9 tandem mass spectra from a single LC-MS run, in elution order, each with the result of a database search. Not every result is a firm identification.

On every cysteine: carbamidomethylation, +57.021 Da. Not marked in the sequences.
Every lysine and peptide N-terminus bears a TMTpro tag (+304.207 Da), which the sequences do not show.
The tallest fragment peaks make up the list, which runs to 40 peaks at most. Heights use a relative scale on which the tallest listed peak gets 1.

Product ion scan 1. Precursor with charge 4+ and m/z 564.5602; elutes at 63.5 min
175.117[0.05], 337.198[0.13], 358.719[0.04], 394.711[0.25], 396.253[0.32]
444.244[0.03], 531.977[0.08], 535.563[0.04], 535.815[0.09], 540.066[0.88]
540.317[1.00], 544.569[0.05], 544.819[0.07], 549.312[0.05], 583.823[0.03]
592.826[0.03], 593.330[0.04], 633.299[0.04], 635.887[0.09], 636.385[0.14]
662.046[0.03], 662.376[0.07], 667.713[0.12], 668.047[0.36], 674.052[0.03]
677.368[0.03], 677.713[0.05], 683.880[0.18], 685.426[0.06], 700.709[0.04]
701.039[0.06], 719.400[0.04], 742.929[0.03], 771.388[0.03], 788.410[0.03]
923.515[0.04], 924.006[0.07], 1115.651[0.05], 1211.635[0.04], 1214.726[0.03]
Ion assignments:
y1 +R 175.117
y4^2+ +PSK 396.253
b3^2+ +RPD 337.198
b4 +D 788.410
b4^2+ 394.711
b5^2+ +V 444.244
b7^2+ +PL 549.312
b8^2+ +S 592.826
y9-H3PO4^2+ 635.887
y10-H3PO4^2+ 685.426
y11-H3PO4^2+ 742.929
b4-NH3 771.388
b8-H2O^2+ 583.823
b10-H3PO4^2+ 683.880
parent-H3PO4^4+ 540.066
parent-H3PO4^4+ isotope 540.317
b8^2+ isotope 593.330
Putative peptide: RPDDVPLSLS[Phospho]PSKR
Conf.: 0.85
Also possible: RPDDVPLS[Phospho]LSPSKR [0.15]
Too few site-determining ions to place the modification firmly.
Formula: C83[13C]14H166N23[15N]4O31P
Theoretical neutral mass: 2254.2332 Da
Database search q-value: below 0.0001
Protein match: Leucine-rich repeat and WD repeat-containing protein 1 (LRWD1, Q9UFC0)
Position in protein: 234-247
Species: Homo sapiens
Stretches of unproven order: R1-D3, P6-L7, L9-S10, P11-K13

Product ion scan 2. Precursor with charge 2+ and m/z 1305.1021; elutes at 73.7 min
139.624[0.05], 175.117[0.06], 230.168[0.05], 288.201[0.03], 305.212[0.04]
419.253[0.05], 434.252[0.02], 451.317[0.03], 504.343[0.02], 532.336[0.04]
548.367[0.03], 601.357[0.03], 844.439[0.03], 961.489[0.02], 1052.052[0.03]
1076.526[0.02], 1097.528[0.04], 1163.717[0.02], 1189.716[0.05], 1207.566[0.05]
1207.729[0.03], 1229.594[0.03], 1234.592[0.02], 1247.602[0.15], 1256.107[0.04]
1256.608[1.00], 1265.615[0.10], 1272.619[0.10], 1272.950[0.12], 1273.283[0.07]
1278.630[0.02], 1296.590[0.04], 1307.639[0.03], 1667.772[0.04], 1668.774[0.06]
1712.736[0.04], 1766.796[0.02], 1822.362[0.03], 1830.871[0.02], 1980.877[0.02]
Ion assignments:
y1 +R 175.117
y2 +L 288.201
y8 961.489
y12 1307.639
y15 +MTQ 1667.772
b1 +N 419.253
b2 +I 532.336
b3-H3PO4 601.357
b5-H3PO4 844.439
b7-H3PO4 1076.526
a2 504.343
parent-H3PO4^2+ 1256.107
parent-NH3^2+ 1296.590
intact tag 305.212
y15 isotope 1668.774
Putative peptide: NIS[Phospho]QDMTQTSGTNLTSEELR
Conf.: 0.90
Formula: C96[13C]7H175N28[15N]2O44PS
Theoretical neutral mass: 2608.2012 Da
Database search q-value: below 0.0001
Protein match: Ataxin-3 (ATXN3, P54252)
Position in protein: 263-282
Species: Homo sapiens
Stretches of unproven order: S3-D5, M6-Q8, T9-T12, N13-E18

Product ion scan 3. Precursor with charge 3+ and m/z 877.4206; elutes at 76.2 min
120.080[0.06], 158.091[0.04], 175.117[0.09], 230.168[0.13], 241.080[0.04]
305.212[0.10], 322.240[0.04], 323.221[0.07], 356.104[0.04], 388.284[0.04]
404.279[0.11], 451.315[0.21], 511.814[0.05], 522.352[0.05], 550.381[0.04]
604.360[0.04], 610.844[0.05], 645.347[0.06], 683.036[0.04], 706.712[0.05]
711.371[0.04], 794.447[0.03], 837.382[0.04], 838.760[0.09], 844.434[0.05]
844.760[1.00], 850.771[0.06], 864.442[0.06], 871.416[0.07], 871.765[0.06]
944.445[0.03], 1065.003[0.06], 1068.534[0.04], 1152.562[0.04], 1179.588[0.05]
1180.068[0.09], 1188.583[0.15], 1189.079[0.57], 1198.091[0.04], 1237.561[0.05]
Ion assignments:
y1 +R 175.117
y6^2+ 511.814
b1 +V 404.279
b3 +FC 711.371
b6 +VEE 1068.534
y1-NH3 158.091
y8-H3PO4^2+ 610.844
y11-H2O^2+ 837.382
y15-H3PO4^2+ 1065.003
b15-H3PO4^2+ 1179.588
parent-H3PO4^3+ 844.760
parent-H2O^3+ 871.416
Imm-F 120.080
intact tag 305.212
Putative peptide: VFCVEEEDS[Phospho]ESSLQKR
Conf.: 0.60
Also possible: VFCVEEEDSESS[Phospho]LQKR [0.15]; VFCVEEEDSES[Phospho]SLQKR [0.15]
Too few site-determining ions to place the modification firmly.
Protein match: Ribosomal RNA processing protein 1 homolog B (RRP1B, Q14684)
Position in protein: 384-399
Species: Homo sapiens

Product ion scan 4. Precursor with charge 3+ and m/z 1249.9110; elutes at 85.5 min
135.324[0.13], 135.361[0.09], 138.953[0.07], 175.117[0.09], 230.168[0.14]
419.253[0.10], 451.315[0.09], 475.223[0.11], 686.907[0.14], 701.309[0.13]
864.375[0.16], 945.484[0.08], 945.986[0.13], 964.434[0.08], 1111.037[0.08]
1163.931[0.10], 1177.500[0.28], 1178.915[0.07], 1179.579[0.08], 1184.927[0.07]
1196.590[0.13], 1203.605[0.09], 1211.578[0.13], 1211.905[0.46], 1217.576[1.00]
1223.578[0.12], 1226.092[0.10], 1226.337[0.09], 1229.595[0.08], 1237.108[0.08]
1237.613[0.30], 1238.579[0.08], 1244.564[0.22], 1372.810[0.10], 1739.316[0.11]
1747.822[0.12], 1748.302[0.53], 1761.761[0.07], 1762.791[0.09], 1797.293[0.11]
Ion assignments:
y1 +R 175.117
y4 +NGE 475.223
y6 +PE 701.309
y7 +Y 864.375
y10 +PSE 1177.500
b1 +N 419.253
b14^2+ 945.484
b20-H3PO4^2+ 1237.108
b14^2+ isotope 945.986
Putative peptide: NLNNSNLFSPVNRDSENLAS[Phospho]PSEYPENGER
Conf.: 0.50
Also possible: none of these [0.50]

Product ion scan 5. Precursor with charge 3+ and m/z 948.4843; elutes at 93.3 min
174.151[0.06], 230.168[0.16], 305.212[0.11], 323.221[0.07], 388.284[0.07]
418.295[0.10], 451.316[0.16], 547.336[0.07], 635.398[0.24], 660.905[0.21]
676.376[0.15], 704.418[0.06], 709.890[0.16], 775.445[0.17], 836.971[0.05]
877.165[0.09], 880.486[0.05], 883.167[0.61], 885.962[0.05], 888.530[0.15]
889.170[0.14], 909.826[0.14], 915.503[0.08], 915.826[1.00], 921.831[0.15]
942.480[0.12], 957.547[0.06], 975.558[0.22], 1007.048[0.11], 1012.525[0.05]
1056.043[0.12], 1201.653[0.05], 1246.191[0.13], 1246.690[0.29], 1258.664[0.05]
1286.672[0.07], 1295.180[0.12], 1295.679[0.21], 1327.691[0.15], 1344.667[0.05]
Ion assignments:
y1 +K 451.316
y3 +PS 635.398
y7^2+ 709.890
b1 +I 418.295
b2 +E 547.336
b3 +E 676.376
b4 +V 775.445
b5 +L 888.530
b6 +S 975.558
b8 +PE 1201.653
b9 +G 1258.664
y4-H3PO4 704.418
y7-H3PO4^2+ 660.905
y11-H3PO4^2+ 885.962
b6-H2O 957.547
b10-H3PO4 1327.691
b13-H2O^2+ 1012.525
b14-H3PO4^2+ 1056.043
parent-H3PO4^3+ 915.826
parent-H2O^3+ 942.480
intact tag 305.212
Putative peptide: IEEVLSPEGS[Phospho]PSKS[Phospho]PSK
Conf.: 0.75
Also possible: IEEVLSPEGS[Phospho]PS[Phospho]KSPSK [0.20]
Too few site-determining ions to place the modification firmly.

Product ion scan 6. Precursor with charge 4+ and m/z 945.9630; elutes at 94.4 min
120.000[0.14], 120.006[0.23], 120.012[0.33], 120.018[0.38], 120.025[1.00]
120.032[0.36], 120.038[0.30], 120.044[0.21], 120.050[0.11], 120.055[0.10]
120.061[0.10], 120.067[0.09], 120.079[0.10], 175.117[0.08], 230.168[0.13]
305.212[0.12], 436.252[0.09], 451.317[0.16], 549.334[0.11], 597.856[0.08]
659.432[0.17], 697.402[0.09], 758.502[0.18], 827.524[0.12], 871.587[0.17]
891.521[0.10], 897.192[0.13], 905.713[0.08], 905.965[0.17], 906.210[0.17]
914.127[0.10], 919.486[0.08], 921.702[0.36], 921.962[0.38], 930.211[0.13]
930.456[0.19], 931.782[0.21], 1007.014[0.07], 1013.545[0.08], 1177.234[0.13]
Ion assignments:
y1 +K 451.317
y5 891.521
b4 659.432
b5 +V 758.502
b6 +I 871.587
b9^2+ +HGE 597.856
b11^2+ +AQ 697.402
y5-CH4SO 827.524
intact tag 305.212
Putative peptide: LGLAVIHGEAQCTELDMDDGRHS[Phospho]PPM[Oxidation]VK
Conf.: 0.80
Also possible: LGLAVIHGEAQCT[Phospho]ELDMDDGRHSPPM[Oxidation]VK [0.10]
Too few site-determining ions to place the modification firmly.
Protein match: Phosphoribosyl pyrophosphate synthase-associated protein 1 (PRPSAP1, Q14558)
Position in protein: 193-220
Species: Homo sapiens

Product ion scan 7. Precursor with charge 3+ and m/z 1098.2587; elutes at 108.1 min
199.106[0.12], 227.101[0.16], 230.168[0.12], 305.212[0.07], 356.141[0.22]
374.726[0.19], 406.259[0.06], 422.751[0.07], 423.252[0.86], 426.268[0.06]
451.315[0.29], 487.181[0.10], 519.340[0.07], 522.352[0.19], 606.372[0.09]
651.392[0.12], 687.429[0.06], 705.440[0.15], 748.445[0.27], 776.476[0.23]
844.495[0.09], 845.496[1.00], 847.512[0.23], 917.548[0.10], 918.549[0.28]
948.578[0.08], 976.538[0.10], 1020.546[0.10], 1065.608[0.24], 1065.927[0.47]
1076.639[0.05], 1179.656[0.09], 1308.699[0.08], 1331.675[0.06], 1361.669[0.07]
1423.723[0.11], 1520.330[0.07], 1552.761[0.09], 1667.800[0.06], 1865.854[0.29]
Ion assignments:
y1 +K 451.315
y5^2+ 426.268
y6 +P 948.578
y7 +Q 1076.639
y11^2+ 917.548
b7 1020.546
b12-H3PO4 1361.669
a3 606.372
intact tag 305.212
Putative peptide: SLESLADGGSAS[Phospho]PIKDQPVMAVK
Conf.: 0.60
Also possible: SLESLADGGS[Phospho]ASPIKDQPVMAVK [0.20]; none of these [0.20]
Too few site-determining ions to place the modification firmly.

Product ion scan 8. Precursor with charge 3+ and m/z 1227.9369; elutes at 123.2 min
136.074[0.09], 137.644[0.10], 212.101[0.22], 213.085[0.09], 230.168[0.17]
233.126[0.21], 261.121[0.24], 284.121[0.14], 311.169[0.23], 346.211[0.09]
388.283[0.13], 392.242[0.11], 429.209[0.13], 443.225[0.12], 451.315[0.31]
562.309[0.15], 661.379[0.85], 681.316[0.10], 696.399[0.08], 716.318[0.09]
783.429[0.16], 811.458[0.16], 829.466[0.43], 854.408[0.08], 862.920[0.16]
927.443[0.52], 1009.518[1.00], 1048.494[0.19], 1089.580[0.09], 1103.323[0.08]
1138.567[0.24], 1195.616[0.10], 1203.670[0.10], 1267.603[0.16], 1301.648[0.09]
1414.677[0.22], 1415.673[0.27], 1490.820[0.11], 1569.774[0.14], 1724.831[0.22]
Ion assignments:
y1 +K 451.315
y3 +NM 696.399
y4 +S 783.429
y6 +PE 1009.518
y7 +E 1138.567
y8 +E 1267.603
y9 +F 1414.677
y12 +PNV 1724.831
y12^2+ 862.920
b1 +S 392.242
b6 927.443
y12-NH3^2+ 854.408
b3-H3PO4 562.309
b4-H3PO4 661.379
b6-H3PO4 829.466
b8-H3PO4 1089.580
b12-H2O 1569.774
int PN 212.101
int PD 213.085
int PY-CO 233.126
int PY 261.121
int PDA 284.121
int PNV 311.169
int PAPY 429.209
int PNVFEE 716.318
Imm-Y 136.074
y9 isotope 1415.673
Putative peptide: STS[Phospho]VPAPYISVTPDASPNVFEEPESNMK
Conf.: 0.75
Also possible: ST[Phospho]SVPAPYISVTPDASPNVFEEPESNMK [0.15]
Too few site-determining ions to place the modification firmly.

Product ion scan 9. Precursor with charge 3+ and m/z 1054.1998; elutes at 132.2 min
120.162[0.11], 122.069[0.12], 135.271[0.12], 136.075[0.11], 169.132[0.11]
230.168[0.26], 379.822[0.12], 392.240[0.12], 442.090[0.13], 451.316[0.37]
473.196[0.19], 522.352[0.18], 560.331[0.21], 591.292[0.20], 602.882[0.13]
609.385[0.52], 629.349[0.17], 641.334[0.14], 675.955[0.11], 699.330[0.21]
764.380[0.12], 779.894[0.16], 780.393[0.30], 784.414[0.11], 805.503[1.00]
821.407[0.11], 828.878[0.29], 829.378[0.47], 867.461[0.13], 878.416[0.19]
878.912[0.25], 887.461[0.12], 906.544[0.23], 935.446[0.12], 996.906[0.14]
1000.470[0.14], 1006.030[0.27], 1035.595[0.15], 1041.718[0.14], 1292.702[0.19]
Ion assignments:
y1 +K 451.316
y2 +A 522.352
y3 +S 609.385
y5 +PV 805.503
y6 +T 906.544
y7 +E 1035.595
y9 +EQ 1292.702
b1 +S 392.240
b8^2+ 591.292
b10^2+ +SE 699.330
b12^2+ +MQ 828.878
b13^2+ +V 878.416
b3-H3PO4 560.331
b5-H3PO4 784.414
b12-H3PO4^2+ 779.894
b12^2+ isotope 829.378
b13^2+ isotope 878.912
Putative peptide: SS[Phospho]VSHSVLSEMQVIEQETPVSAK
Conf.: 0.60
Also possible: SSVSHS[Phospho]VLSEMQVIEQETPVSAK [0.20]; SSVS[Phospho]HSVLSEMQVIEQETPVSAK [0.10]; S[Phospho]SVSHSVLSEMQVIEQETPVSAK [0.05]
Too few site-determining ions to place the modification firmly.

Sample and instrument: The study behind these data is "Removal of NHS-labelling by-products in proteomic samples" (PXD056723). The study covers Homo sapiens and Bos taurus. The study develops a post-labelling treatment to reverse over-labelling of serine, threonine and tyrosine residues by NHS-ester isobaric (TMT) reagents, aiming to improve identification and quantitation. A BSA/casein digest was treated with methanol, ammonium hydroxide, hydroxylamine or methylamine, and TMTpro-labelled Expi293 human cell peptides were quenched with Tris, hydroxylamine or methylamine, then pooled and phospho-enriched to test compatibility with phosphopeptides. The sample: strain: Expi293; material: cell line tryptic peptides; treatment: pooled quench conditions; extract: phosphopeptide enriched (Zr IMAC); pooled channels: Tris, hydroxylamine, methylamine quench. Digestion of the proteins employed trypsin. The peptide ions were fragmented by HCD; the mass spectrometer was Orbitrap Ascend.